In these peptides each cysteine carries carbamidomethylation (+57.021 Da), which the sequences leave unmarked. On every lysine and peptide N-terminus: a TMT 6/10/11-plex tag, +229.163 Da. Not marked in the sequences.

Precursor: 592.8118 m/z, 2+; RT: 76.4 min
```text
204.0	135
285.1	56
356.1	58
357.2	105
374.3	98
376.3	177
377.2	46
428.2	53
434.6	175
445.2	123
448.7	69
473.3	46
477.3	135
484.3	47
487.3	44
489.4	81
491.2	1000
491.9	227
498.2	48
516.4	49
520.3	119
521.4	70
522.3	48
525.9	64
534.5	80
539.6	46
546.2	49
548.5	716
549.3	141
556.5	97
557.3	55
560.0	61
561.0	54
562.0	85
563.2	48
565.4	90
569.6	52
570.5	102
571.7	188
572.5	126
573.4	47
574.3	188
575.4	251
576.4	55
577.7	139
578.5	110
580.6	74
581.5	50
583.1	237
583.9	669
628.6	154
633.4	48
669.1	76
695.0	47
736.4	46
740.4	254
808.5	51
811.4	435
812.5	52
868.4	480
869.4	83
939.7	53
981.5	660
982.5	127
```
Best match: YEFAAGLNA - 99%
Chemical formula: C52[13C]4H82N11[15N]O16 | Calculated mass: 1183.6076 Da | Error: +1.2 ppm | Bonds covered: 5 of 8 | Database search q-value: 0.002 | Measured neutral mass: 1183.609 Da | Specificity: one end was not made by the enzyme | Residues the ladder does not order: Y1-F3, N8-A9
Marked peaks: 583.9 [precursor-H2O²⁺], 981.5 [b7], 868.4 [b6], 811.4 [b5], 740.4 [b4], 204.0 [y2], 982.5 [b7 isotope], 445.2 [y5], 357.2 [y4-NH3], 374.3 [y4], 869.4 [b6 isotope], 356.1 [y4-H2O], 428.2 [y5-NH3], 812.5 [b5 isotope], 516.4 [y6], 498.2 [y6-H2O]

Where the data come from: Organism(s): Synechococcus elongatus PCC 7942 = FACHB-805. Experimental condition: strain: PCC 7942; time: dawn; extract: soluble supernatant fraction. Protein cleavage by trypsin. Fragmentation by CID; spectra measured on Orbitrap Fusion Lumos. The fragment scans are low resolution (about ±0.5 m/z).